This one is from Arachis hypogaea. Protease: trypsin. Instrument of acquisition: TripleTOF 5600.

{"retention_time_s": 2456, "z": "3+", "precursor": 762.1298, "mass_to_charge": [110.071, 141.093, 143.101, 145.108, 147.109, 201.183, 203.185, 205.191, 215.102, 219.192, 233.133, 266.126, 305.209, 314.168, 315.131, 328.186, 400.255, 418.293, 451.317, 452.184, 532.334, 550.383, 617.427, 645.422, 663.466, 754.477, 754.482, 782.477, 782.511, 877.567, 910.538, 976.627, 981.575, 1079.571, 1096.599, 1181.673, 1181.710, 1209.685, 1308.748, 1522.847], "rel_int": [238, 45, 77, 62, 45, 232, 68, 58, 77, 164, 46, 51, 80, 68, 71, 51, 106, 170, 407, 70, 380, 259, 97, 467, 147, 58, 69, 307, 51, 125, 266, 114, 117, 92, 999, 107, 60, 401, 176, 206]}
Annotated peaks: y1 = 451.317, y2 = 550.383, y3 = 663.466, y5 = 877.567, y6 = 976.627, b1 = 418.293, b2 = 532.334, b3 = 645.422, b4 = 782.477, b5 = 910.538, b6 = 981.575, b7 = 1096.599, b8 = 1209.685, b9 = 1308.748, b11 = 1522.847, b7-NH3 = 1079.571, a3 = 617.427, a4 = 754.482, int. VD = 215.102, int. HQ = 266.126, int. VVD = 314.168, int. QAD = 315.131, int. DLV = 328.186, int. HQAD = 452.184, imm(H) = 110.071, cleaved tag = 305.209
Candidates:
#1 [+304.2054]-INLHQADLVVDVLVK[+304.2054] (0.99)
Elemental formula: C90[13C]14H178N26[15N]2O28; Theoretical neutral mass: 2283.3776 Da; Precursor error: -4.4 ppm; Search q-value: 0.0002